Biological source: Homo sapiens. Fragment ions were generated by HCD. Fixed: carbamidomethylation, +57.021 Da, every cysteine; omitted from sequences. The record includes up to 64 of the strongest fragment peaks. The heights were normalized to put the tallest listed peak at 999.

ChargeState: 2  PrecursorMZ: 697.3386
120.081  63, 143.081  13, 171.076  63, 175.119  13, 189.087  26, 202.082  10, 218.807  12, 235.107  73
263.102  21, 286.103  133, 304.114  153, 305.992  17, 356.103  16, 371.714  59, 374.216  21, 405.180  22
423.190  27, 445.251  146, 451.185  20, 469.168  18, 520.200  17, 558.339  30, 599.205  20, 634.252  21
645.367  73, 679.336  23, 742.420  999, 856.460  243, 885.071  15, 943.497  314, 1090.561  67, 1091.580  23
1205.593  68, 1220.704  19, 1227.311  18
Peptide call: STDFSNPSIAQAR
Chance of being right: 99%
Calculated monoisotopic mass: 1392.6634 Da | Precursor mass error: -0.5 ppm | Source protein: Serpin A9 (SERPINA9, Q86WD7) | Protein positions: 162-174 | Precursor neutral mass: 1392.663 Da
Explained peaks: 120.081 [Imm-F] | 171.076 [b2-H2O] | 175.119 [y1] | 189.087 [b2] | 202.082 [internal SN] | 235.107 [internal FS] | 263.102 [internal DF] | 286.103 [b3-H2O] | 304.114 [b3] | 371.714 [y7^2] | 374.216 [y3] | 423.190 [a4] | 445.251 [y4] | 451.185 [b4] | 520.200 [b5-H2O] | 558.339 [y5] | 634.252 [b6-H2O] | 645.367 [y6] | 742.420 [y7] | 856.460 [y8] | 943.497 [y9] | 1090.561 [y10] | 1205.593 [y11]